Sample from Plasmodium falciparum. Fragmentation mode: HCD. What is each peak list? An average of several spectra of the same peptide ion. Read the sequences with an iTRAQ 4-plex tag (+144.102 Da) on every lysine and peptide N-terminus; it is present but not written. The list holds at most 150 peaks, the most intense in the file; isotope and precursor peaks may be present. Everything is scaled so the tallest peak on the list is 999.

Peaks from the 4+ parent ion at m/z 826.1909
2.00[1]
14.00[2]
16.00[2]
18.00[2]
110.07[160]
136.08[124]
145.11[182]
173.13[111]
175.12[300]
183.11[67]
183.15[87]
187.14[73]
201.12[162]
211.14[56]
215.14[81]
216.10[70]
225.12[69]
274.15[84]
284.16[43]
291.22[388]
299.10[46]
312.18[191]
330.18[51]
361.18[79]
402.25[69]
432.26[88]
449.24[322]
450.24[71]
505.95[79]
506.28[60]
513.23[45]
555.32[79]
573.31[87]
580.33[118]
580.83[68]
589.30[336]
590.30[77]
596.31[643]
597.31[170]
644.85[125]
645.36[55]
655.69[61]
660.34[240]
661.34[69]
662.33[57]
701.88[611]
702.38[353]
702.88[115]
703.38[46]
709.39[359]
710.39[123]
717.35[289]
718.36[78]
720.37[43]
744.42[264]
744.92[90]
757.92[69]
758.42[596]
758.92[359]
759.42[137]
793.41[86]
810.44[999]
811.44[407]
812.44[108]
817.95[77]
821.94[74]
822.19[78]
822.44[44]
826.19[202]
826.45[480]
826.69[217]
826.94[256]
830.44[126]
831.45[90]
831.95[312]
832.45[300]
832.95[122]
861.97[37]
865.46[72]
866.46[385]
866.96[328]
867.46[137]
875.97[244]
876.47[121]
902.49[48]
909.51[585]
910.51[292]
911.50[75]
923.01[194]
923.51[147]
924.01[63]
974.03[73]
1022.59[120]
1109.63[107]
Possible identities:
  ESVEAGIGKENIFSLTNDSLVTLFHHR [0.99]
Theoretical neutral mass: 3300.7346 Da; Intensity explained: 87%; Residues the ladder does not order: V3-E4, G8-K9, S14-L15, T16-D18
Peak annotations:
mz,ion
110.07,imm. H
145.11,cleaved tag
173.13,internal SL-CO
175.12,y1
183.11,internal SL-H2O
187.14,internal LT-CO
201.12,internal SL
215.14,internal LT
216.10,internal TN
225.12,y3++
274.15,b1
312.18,y2
361.18,b2
402.25,internal KE
432.26,a3
449.24,y3
450.24,y3 iso1
555.32,y9++
573.31,internal GKEN
580.33,b9++
580.83,b9++ iso1
589.30,b4
590.30,b4 iso1
596.31,y4
597.31,y4 iso1
644.85,b10++
645.36,b10++ iso1
660.34,b5
661.34,b5 iso1
662.33,b5 iso2
701.88,b11++
702.38,b11++ iso1
702.88,b11++ iso2
703.38,b11++ iso3
709.39,y5
710.39,y5 iso1
717.35,b6
718.36,b6 iso1
720.37,y12++
758.42,b12++
758.92,b12++ iso1
759.42,b12++ iso2
793.41,y6-NH3
810.44,y6
811.44,y6 iso1
812.44,y6 iso2
821.94,prec-NH3++++
822.19,prec-NH3++++ iso1
822.44,prec-NH3++++ iso2
826.19,prec++++
826.45,prec++++ iso1
826.69,prec++++ iso2
826.94,prec++++ iso3
830.44,b7
831.45,b7 iso1
831.95,b13++
832.45,b13++ iso1
832.95,b13++ iso2
866.46,b14-H2O++
866.96,b14-H2O++ iso1
867.46,b14-H2O++ iso2
909.51,y7
910.51,y7 iso1
911.50,y7 iso2
923.01,b15-H2O++
923.51,b15-H2O++ iso1
924.01,b15-H2O++ iso2
974.03,b16-NH3++
1022.59,y8
1109.63,y9